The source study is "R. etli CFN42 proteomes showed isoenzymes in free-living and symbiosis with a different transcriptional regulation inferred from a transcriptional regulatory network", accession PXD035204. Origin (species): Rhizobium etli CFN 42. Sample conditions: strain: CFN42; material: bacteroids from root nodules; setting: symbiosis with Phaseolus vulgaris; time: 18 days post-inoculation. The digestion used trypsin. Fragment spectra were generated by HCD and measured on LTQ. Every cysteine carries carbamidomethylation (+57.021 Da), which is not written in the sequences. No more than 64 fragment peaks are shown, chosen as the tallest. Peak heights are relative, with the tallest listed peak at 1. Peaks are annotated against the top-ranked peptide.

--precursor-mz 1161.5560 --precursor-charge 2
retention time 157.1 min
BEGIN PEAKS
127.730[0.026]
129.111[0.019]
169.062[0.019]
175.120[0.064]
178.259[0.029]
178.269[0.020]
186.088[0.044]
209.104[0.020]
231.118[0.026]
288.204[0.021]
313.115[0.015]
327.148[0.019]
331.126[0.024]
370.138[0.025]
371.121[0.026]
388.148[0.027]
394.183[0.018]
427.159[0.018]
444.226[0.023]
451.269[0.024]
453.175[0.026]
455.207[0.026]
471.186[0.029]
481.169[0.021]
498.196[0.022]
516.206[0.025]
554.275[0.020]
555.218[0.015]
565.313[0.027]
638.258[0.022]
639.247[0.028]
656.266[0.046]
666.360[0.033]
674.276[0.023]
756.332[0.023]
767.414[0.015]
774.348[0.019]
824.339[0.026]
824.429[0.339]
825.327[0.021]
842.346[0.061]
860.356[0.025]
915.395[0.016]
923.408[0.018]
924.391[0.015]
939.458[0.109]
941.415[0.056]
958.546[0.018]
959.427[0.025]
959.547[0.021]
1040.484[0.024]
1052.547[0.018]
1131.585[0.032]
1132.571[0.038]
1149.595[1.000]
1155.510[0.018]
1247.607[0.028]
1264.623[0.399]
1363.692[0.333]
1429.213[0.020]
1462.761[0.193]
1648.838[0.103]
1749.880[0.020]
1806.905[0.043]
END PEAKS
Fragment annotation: 169.062: b(2)-NH3 | 175.120: y(1) | 186.088: b(2) | 288.204: y(2) | 313.115: internal QSD-H2O | 331.126: internal QSD | 370.138: b(4)-H2O | 371.121: b(4)-NH3 | 388.148: b(4) | 427.159: b(5)-H2O | 444.226: internal GTWV | 451.269: y(3) | 498.196: b(6)-H2O | 516.206: b(6) | 555.218: b(7)-H2O | 565.313: y(4) | 656.266: b(8)-H2O | 666.360: y(5) | 674.276: b(8) | 767.414: y(6) | 824.429: y(7) | 842.346: b(9)-H2O | 860.356: b(9) | 939.458: y(8) | 941.415: b(10)-H2O | 959.427: b(10) | 1040.484: b(11)-H2O | 1052.547: y(9) | 1131.585: y(10)-H2O | 1132.571: y(10)-NH3 | 1149.595: y(10) | 1155.510: b(12)-H2O | 1247.607: y(11)-NH3 | 1264.623: y(11) | 1363.692: y(12) | 1462.761: y(13) | 1648.838: y(14) | 1749.880: y(15) | 1806.905: y(16)
Peptide candidates:
1. GQSDGAGTWVVDPIDGTTNYIR: 99%
Modified residues: none
Theoretical neutral mass: 2321.0924 Da
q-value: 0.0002
Taxon: Rhizobium etli
Observed mass: 2321.097 Da